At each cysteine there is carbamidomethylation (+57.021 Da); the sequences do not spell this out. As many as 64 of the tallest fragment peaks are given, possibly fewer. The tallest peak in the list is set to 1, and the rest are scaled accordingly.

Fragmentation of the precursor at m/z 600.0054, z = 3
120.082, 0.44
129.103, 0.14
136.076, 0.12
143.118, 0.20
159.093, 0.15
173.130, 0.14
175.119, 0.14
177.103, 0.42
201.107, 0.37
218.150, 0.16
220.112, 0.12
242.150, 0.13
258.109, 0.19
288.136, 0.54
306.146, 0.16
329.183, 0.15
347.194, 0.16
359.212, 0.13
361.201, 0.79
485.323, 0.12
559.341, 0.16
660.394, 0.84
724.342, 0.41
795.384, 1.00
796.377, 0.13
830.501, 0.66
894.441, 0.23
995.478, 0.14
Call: EALQEVGLQGITVIEAK - good
Molecular formula: C79H136N20O27; Theoretical neutral mass: 1796.9884 Da; Mass error: +3.3 ppm; Share of listed intensity explained: 27%; Backbone bonds with an ion: 5 of 16; Observed mass: 1796.994 Da; Order not fixed by the main ion series: E1-Q9, G10-I11, V13-I14, A16-K17
Peak assignments:
129.103 → y1-H2O
218.150 → y2
329.183 → y3-H2O
347.194 → y3
559.341 → y5
660.394 → y6
830.501 → y8

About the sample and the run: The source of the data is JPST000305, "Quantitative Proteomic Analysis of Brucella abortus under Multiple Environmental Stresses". The sample analysed here came from Brucella abortus. Proteolytic enzyme: trypsin. What were the spectra measured on? Q Exactive.